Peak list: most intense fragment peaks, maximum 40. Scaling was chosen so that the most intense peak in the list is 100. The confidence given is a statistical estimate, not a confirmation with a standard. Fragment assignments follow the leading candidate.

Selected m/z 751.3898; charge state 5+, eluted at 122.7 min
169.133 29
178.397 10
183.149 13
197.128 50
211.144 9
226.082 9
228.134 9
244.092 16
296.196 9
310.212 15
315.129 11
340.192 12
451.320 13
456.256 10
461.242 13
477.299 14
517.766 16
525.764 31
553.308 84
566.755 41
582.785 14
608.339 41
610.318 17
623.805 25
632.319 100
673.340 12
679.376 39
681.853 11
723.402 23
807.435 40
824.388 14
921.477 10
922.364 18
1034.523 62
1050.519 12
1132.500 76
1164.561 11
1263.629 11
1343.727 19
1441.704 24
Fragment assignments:
y4	456.256
y5 +P	553.308
y8 +SDS[Phospho]	922.364
y10 +PL	1132.500
y10 2+	566.755
y13 +PVI	1441.704
b2 +[TMTpro]-AT	477.299
b3 +M	608.339
b4 +A	679.376
b5 +Q	807.435
b6 +N	921.477
b7 +E	1050.519
b8 +N	1164.561
b9 +V	1263.629
y8-H3PO4	824.388
y10-H3PO4	1034.523
y10-H3PO4 2+	517.766
y13-H3PO4	1343.727
internal-PV-CO	169.133
internal-IP-CO	183.149
internal-PV	197.128
internal-IP	211.144
internal-NE-H2O	226.082
internal-VQ	228.134
internal-NE	244.092
internal-PVV	296.196
internal-IPV	310.212
internal-AEN	315.129
internal-PVVAEN	610.318
Call: [TMTpro]-ATMAQNENVVVQPVVAENIPVIPLSDS[Phospho]PPPSR (75%); alternatively [TMTpro]-ATMAQNENVVVQPVVAENIPVIPLS[Phospho]DSPPPSR (10%)
These differ only in where the modification sits.
Protein: NK-tumor recognition protein (NKTR, P30414)
Neutral mass: 3751.913 Da

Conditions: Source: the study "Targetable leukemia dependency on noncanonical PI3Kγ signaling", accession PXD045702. Source organism: Homo sapiens. Experimental condition: extract: phosphopeptide enrichment (Fe-NTA). The digesting enzyme was trypsin. The instrument was Orbitrap Fusion Lumos, and the fragmentation method was HCD.